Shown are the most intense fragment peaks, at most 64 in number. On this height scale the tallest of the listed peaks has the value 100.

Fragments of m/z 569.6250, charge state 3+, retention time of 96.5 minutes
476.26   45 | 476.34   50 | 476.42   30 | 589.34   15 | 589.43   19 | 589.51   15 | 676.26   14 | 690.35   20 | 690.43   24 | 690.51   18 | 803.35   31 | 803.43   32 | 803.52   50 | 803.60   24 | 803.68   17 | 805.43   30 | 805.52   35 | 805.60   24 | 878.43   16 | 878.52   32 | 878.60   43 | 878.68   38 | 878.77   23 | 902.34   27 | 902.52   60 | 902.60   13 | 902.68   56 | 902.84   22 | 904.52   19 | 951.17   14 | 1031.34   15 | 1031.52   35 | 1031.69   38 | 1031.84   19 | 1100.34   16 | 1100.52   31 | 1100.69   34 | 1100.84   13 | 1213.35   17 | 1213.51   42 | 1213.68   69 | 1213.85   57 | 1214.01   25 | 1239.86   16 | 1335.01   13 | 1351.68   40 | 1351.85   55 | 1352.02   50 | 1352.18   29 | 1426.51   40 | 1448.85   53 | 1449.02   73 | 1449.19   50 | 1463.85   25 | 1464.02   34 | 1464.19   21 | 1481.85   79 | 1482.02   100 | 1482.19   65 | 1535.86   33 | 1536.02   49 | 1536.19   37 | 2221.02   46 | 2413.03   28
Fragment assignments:
y4+	476.34
y5+	589.43
y6+	676.26
y7+	805.52
y8+	904.52
b6+	690.43
b7+	803.52
b8+	902.52
b9+	1031.69
Match: [Carbamidomethyl]-FADGEILVESIDSVR 0.35

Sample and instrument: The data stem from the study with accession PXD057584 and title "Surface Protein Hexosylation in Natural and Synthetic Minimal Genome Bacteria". Organisms in this study: Mycoplasmoides genitalium G37 and Mycoplasma mycoides subsp. capri str. GM12. The study tests whether the surface protein hexosylation system, which uses hexoses cleaved from exogenous oligosaccharides, is conserved in minimal-genome mycoplasmas, including the synthetic minimal bacterium JCVI-Syn3A. Membrane-enriched proteins were digested and analysed by LC-MS/MS to find hexosylated peptides and sites. The sample: strain: JCVI-Syn3A; material: membrane-enriched cell fraction; genotype: synthetic minimal genome; medium: SP4 medium with 3 mg/mL maltose; time: stationary phase; extract: trypsin/Lys-C digest, C18 cleanup. The protein sample was treated with trypsin for digestion. Run on LTQ Orbitrap Velos Pro. Fragment m/z values are accurate only to about 0.5.